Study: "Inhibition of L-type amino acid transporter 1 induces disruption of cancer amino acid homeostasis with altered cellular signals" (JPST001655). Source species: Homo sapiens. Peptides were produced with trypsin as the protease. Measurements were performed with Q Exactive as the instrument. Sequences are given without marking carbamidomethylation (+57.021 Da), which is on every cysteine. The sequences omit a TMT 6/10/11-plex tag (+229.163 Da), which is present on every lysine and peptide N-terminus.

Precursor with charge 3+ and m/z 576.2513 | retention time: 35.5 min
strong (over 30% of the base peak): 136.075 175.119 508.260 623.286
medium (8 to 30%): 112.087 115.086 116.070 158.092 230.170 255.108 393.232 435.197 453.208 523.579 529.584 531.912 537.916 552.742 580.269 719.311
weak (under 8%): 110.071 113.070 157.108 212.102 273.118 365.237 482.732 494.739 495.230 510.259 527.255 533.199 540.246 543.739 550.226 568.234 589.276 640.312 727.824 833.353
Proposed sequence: YDDRGS(ph)RDYDR, 99%
Molecular formula: C65[13C]4H105N21[15N]O28P | Theoretical neutral mass: 1725.7311 Da | Intensity explained: 68% | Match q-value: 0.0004 | Protein: Eukaryotic translation initiation factor 4B (EIF4B, P23588) | Protein positions: 258-268 | Species: Homo sapiens | Precursor neutral mass: 1725.732 Da | Order taken from the database: R4-R7
Peaks accounted for:
175.12 y(1)
453.21 y(3)
568.23 y(4)
393.23 b(1)
508.26 b(2)
623.29 b(3)
719.31 b(9)++
157.11 y(1)-H2O
158.09 y(1)-NH3
273.12 y(2)-NH3
435.20 y(3)-H2O
550.23 y(4)-H2O
727.82 b(10)-H3PO4++
365.24 a(1)
112.09 Imm-R-NH3
136.08 Imm-Y
230.17 intact tag